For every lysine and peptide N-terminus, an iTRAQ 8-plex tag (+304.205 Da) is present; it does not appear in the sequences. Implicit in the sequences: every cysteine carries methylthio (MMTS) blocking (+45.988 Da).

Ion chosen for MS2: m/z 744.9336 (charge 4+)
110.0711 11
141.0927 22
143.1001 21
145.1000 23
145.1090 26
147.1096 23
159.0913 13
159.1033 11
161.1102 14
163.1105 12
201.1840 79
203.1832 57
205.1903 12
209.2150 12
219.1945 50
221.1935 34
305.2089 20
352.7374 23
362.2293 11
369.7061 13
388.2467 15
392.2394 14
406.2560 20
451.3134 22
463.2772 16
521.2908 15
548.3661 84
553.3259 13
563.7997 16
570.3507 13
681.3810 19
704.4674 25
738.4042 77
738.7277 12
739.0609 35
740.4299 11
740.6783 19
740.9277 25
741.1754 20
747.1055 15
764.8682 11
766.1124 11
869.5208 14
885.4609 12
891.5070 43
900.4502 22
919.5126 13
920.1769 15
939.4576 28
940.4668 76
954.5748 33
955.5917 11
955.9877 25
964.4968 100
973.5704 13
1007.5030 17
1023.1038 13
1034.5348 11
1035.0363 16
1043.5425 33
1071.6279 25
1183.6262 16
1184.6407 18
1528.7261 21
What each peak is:
mz,ion
451.3134,y1 +K
869.5208,y9 2+
954.5748,y11 2+ +GI
1023.1038,y12 2+ +H
1071.6279,y13 2+ +P
747.1055,y14 3+ +P
766.1124,y15 3+ +G
406.2560,b1 +T
553.3259,b2 +F
681.3810,b3 +Q
738.4042,b4 +G
563.7997,b8 2+
740.4299,parent-H2O 4+
740.6783,parent-NH3 4+
110.0711,Imm-H
305.2089,whole tag
740.9277,parent-NH3 4+ isotope
741.1754,parent-NH3 4+ 2nd isotope
Matches:
1) TFQGPPHGIQVERDKLNK, near certain, 99%
Modifications: only the fixed ones
Molecular formula: C112[13C]21H218N37[15N]3O36
Calculated monoisotopic mass: 2975.7073 Da
Error: -0.7 ppm
Share of listed intensity explained: 24%
Bonds covered: 10 of 17
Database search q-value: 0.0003
Measured neutral mass: 2975.705 Da

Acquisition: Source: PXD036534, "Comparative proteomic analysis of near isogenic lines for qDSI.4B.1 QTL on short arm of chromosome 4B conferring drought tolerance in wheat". Source organism: Triticum aestivum. The sample: strain: near-isogenic line pair qDSI.4B.1-8; material: flag leaf; time: 7 days after anthesis; fraction: 8. Protease used: trypsin. Recorded on Q Exactive HF.